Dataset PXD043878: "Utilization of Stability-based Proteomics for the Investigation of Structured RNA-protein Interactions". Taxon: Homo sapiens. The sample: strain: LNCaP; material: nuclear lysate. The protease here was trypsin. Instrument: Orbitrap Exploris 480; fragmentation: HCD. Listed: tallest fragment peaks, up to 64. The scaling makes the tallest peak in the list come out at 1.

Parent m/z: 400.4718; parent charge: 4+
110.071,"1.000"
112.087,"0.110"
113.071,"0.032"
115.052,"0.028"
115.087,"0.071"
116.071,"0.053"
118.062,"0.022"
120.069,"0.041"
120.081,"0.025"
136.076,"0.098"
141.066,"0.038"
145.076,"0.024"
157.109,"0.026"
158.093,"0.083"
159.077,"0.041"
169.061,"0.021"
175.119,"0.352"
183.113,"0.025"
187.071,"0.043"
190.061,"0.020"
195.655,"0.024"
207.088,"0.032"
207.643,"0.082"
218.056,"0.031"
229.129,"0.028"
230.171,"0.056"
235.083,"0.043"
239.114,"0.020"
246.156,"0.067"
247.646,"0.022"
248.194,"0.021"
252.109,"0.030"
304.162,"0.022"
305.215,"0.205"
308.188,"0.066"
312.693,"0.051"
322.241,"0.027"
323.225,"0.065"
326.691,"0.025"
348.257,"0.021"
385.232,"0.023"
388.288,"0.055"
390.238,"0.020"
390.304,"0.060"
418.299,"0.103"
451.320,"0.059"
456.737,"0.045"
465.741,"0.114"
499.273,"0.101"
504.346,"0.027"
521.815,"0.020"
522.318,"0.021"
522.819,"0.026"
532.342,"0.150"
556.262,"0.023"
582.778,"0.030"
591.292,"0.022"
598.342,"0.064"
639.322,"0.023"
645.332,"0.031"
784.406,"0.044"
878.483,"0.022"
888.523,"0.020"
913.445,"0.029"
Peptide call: [TMTpro]-INHEGEVNRAR
Certainty: 99%
Runners-up: none
Modifications: a TMTpro tag on the N-terminus
Chemical formula: C60[13C]7H112N22[15N]2O21
Bond coverage: 6 of 10
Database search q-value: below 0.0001
Precursor neutral mass: 1597.858 Da
Order not shown by the fragments: E4-E6, V7-R9
Marked peaks:
immonium H 110.071
immonium R-NH3 112.087
y1-H2O 157.109
y1-NH3 158.093
int EG-CO 159.077
int EG-H2O 169.061
y1 175.119
int EG 187.071
y2-NH3 229.129
y2 246.156
int NH 252.109
intact tag 305.215
y5²⁺ 308.188
b3-NH3²⁺ 326.691
y3-NH3 385.232
a1 390.304
b1 418.299
y8-H2O²⁺ 456.737
y8²⁺ 465.741
y4-NH3 499.273
a2 504.346
b2 532.342
y10-NH3²⁺ 582.778
y10²⁺ 591.292
y5-NH3 598.342
y7-NH3 784.406
y8-NH3 913.445